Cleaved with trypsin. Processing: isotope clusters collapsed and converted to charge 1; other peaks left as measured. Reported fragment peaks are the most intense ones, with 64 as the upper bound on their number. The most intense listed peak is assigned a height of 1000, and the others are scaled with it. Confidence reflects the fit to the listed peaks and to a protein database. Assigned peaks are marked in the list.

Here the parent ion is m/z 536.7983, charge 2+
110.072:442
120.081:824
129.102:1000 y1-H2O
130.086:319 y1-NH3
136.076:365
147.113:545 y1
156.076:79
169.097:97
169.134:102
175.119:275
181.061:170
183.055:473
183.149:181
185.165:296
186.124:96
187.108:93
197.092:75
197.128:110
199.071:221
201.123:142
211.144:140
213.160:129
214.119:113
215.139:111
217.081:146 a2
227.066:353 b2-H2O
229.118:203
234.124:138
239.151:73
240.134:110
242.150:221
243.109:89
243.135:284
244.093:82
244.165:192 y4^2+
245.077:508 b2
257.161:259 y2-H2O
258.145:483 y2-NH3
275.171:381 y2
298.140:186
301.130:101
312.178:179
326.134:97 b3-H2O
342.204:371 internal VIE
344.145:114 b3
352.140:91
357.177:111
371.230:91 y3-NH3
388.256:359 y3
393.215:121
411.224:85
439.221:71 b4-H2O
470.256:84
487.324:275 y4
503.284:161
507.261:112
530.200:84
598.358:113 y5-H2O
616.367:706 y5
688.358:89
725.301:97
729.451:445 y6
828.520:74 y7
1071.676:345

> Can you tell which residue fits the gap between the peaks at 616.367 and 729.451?
A difference of 113.084 is observed; it matches leucine or isoleucine (L/I), residue mass 113.084.

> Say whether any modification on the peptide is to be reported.
No modification to report.

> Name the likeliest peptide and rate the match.
EDVIEVIQK - 99%

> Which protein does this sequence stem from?
DNA-directed RNA polymerase subunit (LOC118270285, A0A2H1W8D6, Spodoptera frugiperda), residues 701 to 709 (other genes whose proteins hold it: 1).

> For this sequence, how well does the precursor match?
The expected m/z is 536.7979, making the error +0.8 ppm.

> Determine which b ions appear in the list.
b2 and b3.